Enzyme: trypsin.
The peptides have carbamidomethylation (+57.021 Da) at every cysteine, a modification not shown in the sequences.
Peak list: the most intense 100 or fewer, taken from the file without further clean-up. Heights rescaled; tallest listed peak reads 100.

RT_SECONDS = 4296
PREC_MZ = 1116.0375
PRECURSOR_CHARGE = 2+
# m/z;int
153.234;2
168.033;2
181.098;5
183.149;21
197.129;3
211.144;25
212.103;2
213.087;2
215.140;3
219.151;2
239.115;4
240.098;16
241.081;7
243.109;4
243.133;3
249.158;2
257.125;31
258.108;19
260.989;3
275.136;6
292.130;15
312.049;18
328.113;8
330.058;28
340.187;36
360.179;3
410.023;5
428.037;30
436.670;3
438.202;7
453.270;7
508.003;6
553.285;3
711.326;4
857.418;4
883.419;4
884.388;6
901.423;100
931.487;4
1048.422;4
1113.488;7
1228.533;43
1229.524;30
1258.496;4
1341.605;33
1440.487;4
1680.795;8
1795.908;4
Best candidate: RFTFFSDPDDLPLEIYQQ (prob. 90%)
Precursor mass error: +1.0 ppm
Matched intensity: 65%
Explained peaks:
901.423	b(7)
1228.533	b(10)
340.187	int PLE
1341.605	b(11)
257.125	y(2)-H2O
211.144	int LP
183.149	int LP-CO
258.108	y(2)-NH3
292.130	int YQ
1680.795	b(14)
328.113	int DPD
438.202	y(3)
453.270	int LPLE
275.136	y(2)
884.388	b(7)-NH3
711.326	b(12)-NH3++
883.419	b(7)-H2O
215.140	int LE-CO
243.133	int LE
213.087	int DP